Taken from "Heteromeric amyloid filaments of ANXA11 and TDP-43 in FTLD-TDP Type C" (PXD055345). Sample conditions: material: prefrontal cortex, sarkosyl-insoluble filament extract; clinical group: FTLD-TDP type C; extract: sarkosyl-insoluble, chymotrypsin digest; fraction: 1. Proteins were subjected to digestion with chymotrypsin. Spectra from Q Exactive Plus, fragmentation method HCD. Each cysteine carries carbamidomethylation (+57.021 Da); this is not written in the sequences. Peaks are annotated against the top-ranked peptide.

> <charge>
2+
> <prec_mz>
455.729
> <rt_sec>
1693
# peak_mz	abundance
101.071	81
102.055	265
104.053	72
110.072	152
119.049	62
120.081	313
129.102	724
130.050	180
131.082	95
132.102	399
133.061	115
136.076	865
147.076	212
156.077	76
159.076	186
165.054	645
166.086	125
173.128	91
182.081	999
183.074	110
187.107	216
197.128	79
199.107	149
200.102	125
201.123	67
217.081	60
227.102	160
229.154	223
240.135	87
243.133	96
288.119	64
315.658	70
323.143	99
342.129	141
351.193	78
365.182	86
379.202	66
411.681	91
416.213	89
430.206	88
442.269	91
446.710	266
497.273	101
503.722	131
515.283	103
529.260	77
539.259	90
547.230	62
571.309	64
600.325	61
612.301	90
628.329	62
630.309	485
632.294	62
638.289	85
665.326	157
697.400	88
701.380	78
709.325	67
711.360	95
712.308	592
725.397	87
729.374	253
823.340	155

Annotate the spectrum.
Imm-E = 102.055, a2 = 131.082, Imm-Y = 136.076, b2 = 159.076, y1 = 182.081, b3 = 288.119, b6²⁺ = 315.658, b4 = 416.213, b5-H2O = 497.273, b5 = 515.283, b6-H2O = 612.301, b6 = 630.309, a7 = 701.380, b7-H2O = 711.360, b7 = 729.374

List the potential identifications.
TGEKVDVY
Certainty: 0.99
Close rivals: n/a

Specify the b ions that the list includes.
b2, b3, b4, b5, b6 and b7.

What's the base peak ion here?
The peak at m/z 182.081 is assigned to y1, which represents the last residue (Y), charge 1+.

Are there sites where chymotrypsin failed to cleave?
Zero missed sites.